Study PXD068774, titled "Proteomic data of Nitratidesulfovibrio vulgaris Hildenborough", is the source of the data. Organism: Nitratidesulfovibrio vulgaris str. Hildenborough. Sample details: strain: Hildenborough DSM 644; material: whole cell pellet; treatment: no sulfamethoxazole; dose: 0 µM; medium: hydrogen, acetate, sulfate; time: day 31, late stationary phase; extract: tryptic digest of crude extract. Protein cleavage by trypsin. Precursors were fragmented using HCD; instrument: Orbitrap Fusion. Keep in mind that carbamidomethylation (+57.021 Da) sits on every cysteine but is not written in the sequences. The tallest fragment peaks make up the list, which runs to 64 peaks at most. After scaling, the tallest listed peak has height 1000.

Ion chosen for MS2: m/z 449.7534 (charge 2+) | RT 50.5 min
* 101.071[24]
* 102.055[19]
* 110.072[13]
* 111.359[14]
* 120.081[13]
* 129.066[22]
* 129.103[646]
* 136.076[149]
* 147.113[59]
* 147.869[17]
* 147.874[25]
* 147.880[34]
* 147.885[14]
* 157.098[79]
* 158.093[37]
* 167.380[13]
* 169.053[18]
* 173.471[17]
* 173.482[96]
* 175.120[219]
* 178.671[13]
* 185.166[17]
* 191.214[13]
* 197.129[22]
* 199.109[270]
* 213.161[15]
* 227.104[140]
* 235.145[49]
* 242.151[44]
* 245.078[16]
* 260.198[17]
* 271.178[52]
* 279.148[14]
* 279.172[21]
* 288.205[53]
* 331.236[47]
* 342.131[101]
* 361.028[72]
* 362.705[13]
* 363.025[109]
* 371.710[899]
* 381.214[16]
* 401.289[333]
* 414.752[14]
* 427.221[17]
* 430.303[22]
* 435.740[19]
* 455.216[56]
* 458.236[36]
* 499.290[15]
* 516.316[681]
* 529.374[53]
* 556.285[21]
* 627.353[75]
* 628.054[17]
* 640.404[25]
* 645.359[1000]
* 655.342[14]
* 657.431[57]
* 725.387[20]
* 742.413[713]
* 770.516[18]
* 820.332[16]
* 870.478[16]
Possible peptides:
#1 GVPEDLLR (prob. 99%)
Mods: none
Formula: C39H67N11O13
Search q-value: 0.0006
Protein match: fructose-bisphosphate aldolase (fba, Q72A54)
Position in protein: 234-241
Organism: Nitratidesulfovibrio vulgaris
Fragment assignments: 102.055 -> imm(E) | 129.103 -> a2 | 157.098 -> b2 | 158.093 -> y1-NH3 | 175.120 -> y1 | 197.129 -> int(VP) | 199.109 -> int(PE-CO) | 227.104 -> int(PE) | 245.078 -> int(ED) | 271.178 -> y2-NH3 | 288.205 -> y2 | 342.131 -> int(PED) | 362.705 -> y6-H2O 2+ | 371.710 -> y6 2+ | 401.289 -> y3 | 455.216 -> int(PEDL) | 499.290 -> y4-NH3 | 516.316 -> y4 | 627.353 -> y5-H2O | 645.359 -> y5 | 725.387 -> y6-NH3 | 742.413 -> y6